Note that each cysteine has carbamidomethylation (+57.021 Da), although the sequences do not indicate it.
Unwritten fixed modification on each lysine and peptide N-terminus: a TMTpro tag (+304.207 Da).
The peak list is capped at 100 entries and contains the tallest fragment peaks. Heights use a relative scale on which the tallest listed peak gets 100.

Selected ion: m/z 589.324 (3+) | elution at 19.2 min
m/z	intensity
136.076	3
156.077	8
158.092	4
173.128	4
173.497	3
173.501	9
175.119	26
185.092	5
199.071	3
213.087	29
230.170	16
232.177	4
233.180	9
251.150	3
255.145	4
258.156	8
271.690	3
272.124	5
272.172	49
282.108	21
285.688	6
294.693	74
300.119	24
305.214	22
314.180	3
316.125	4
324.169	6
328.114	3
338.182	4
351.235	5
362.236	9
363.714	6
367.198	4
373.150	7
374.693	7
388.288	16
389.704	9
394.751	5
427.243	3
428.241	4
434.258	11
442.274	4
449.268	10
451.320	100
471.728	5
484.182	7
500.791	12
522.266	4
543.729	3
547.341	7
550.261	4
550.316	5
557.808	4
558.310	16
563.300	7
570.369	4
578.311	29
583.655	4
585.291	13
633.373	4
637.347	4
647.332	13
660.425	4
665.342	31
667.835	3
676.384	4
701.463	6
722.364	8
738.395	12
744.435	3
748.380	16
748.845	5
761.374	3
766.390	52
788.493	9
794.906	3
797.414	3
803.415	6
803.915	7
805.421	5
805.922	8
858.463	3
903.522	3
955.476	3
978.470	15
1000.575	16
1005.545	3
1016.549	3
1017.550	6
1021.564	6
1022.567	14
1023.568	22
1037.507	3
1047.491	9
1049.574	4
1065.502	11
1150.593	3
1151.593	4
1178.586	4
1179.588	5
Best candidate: GSESTPDSLHK 99%
PTMs: only the fixed ones
Monoisotopic mass: 1764.9503 Da
Matched intensity: 56%
Bond coverage: 10 of 10
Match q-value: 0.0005
Measured neutral mass: 1764.950 Da
Residues the ladder does not order: none
What each peak is:
451.32  y1
294.69  y2++
701.46  y3
351.24  y3++
788.49  y4
394.75  y4++
903.52  y5
1000.58  y6
500.79  y6++
362.24  b1
449.27  b2
578.31  b3
665.34  b4
766.39  b5
978.47  b7
1065.50  b8
1178.59  b9
570.37  y2-H2O
647.33  b4-H2O
748.38  b5-H2O
1047.49  b8-H2O
550.32  a3
637.35  a4
738.40  a5
1037.51  a8
1150.59  a9
583.66  parent-NH3+++
185.09  internal PD-CO
213.09  internal PD
251.15  internal LH
282.11  internal PDS-H2O
300.12  internal PDS
338.18  internal SLH
550.26  internal PDSLH
305.21  whole tag
1179.59  b9 isotope

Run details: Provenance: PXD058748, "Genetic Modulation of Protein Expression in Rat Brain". The biological source of the sample is Rattus norvegicus. Sample details: material: whole brain. Proteins were cut into peptides with trypsin. Instrument: Orbitrap Fusion (fragmentation by HCD).